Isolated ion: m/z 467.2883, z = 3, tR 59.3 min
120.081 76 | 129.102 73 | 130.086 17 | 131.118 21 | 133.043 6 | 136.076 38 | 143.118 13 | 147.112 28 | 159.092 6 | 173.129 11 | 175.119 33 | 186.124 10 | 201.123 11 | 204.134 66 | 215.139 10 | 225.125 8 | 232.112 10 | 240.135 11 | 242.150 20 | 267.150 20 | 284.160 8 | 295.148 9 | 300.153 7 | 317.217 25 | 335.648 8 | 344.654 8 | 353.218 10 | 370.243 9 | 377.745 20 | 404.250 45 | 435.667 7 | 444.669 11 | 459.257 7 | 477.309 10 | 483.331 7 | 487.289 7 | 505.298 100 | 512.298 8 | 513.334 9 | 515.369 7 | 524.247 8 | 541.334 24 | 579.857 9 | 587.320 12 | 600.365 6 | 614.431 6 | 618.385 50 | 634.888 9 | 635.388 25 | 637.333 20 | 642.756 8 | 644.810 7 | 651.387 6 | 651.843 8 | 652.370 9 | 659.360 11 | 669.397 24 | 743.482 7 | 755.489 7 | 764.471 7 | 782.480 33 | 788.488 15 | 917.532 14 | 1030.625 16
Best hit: LQKIEGLITSLGK
Confidence: 0.99
Calculated monoisotopic mass: 1398.8446 Da
Error: -1.1 ppm
Observed mass: 1398.843 Da
Order not shown by the fragments: L1-Q2
Labelled peaks: 505.298 = y5, 129.102 = y1-H2O, 204.134 = y2, 618.385 = y6, 404.250 = y4, 782.480 = b7, 147.112 = y1, 317.217 = y3, 669.397 = b6, 242.150 = b2, 130.086 = y1-NH3, 1030.625 = y10, 788.488 = y8, 917.532 = y9, 201.123 = int SL, 173.129 = int SL-CO, 353.218 = b3-NH3, 215.139 = int IT, 186.124 = y2-H2O, 579.857 = y11 2+, 652.370 = b6-NH3, 634.888 = y12-H2O 2+, 370.243 = b3, 225.125 = b2-NH3, 300.153 = int IEG, 483.331 = b4, 764.471 = b7-H2O, 487.289 = y5-H2O, 600.365 = y6-H2O, 651.387 = b6-H2O

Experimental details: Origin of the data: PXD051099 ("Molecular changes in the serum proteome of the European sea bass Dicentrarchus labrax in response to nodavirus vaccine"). The sample is from Dicentrarchus labrax. Digestion of the proteins employed trypsin. Mass spectrometer: Orbitrap Exploris 480.